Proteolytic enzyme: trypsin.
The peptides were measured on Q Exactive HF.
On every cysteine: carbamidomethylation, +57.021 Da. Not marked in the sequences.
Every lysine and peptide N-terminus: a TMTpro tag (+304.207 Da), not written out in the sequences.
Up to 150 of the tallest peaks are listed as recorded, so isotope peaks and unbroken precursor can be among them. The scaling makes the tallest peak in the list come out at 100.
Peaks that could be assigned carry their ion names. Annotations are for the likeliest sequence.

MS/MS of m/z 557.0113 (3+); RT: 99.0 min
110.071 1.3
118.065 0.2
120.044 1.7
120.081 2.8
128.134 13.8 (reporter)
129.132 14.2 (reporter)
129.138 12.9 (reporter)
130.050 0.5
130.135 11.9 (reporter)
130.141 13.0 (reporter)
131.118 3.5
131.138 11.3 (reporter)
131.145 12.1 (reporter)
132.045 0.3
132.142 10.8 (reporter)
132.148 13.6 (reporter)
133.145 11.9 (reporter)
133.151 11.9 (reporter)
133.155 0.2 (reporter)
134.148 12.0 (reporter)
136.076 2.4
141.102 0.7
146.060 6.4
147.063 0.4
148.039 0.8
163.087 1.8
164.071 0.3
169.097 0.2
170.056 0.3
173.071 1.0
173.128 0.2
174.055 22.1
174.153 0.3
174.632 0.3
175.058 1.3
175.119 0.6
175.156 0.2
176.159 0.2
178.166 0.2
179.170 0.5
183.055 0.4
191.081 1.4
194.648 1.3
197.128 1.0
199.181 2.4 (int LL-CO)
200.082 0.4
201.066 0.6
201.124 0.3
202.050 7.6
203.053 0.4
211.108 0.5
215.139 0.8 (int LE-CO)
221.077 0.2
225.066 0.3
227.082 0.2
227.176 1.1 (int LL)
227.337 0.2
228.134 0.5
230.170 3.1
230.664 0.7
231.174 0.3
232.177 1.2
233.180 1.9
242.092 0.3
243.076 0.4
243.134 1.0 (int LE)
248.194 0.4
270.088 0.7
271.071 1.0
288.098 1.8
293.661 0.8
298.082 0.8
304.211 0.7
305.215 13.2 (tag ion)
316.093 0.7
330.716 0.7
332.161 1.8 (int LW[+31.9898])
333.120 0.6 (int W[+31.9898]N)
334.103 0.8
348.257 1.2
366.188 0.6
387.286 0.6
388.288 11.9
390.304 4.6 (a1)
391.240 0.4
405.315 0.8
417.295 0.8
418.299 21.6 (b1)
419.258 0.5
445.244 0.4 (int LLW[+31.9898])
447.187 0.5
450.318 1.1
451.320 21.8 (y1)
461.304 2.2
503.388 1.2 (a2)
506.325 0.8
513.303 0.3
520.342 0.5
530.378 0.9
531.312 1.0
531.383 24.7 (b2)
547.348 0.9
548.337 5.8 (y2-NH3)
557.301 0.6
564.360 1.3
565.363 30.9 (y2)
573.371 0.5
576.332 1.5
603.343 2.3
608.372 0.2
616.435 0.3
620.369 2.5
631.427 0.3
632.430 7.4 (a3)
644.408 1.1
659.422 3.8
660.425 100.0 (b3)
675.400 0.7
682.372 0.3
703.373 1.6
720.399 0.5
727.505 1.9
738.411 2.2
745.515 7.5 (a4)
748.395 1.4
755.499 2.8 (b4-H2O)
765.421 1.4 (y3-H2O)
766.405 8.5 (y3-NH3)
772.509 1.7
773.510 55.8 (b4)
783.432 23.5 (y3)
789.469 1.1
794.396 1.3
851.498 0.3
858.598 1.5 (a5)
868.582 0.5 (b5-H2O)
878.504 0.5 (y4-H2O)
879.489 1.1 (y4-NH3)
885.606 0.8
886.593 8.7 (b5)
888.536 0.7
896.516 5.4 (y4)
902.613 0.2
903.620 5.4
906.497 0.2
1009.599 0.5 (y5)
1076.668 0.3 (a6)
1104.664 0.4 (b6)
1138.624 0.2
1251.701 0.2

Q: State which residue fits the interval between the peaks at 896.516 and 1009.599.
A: The difference is 113.083, which corresponds to leucine or isoleucine (L/I), residue mass 113.084.

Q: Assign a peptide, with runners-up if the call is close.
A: LLELLW[+31.9898]NK, 90%